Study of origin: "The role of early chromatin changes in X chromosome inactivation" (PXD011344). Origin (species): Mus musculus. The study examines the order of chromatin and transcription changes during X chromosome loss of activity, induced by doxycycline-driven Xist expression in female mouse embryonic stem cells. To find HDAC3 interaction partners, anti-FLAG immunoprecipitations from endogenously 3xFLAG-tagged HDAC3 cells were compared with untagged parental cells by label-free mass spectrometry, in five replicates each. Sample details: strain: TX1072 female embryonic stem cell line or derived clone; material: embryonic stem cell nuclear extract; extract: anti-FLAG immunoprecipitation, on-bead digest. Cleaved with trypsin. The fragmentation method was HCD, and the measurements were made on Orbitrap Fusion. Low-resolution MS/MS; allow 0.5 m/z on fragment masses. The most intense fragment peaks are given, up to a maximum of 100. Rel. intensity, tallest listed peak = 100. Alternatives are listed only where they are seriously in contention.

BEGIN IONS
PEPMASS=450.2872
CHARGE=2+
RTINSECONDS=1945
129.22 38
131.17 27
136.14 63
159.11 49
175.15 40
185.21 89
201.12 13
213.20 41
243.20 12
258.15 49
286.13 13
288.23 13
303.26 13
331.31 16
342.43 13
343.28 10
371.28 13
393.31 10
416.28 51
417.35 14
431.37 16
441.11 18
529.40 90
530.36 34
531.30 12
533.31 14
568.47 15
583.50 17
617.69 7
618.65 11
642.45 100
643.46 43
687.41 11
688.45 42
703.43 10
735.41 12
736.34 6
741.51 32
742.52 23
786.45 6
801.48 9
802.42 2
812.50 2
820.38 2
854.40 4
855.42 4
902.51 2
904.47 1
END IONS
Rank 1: SAVLIIQR (prob. 0.99)
Modified residues: none | Formula: C40H74N12O11 | Monoisotopic mass: 898.5600 Da | Precursor error: -0.2 ppm | Intensity explained: 52% | Backbone bonds with an ion: 7 of 7 | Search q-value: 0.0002 | Organism: Mus musculus | Stretches of unproven order: none
Fragment matches:
642.45  y5
529.40  y4
416.28  y3
258.15  b3
159.11  b2
643.46  y5 iso1
175.15  y1
530.36  y4 iso1
741.51  y6
131.17  a2
441.11  parent-H2O²⁺
417.35  y3 iso1
371.28  b4
303.26  y2
286.13  y2-NH3
812.50  y7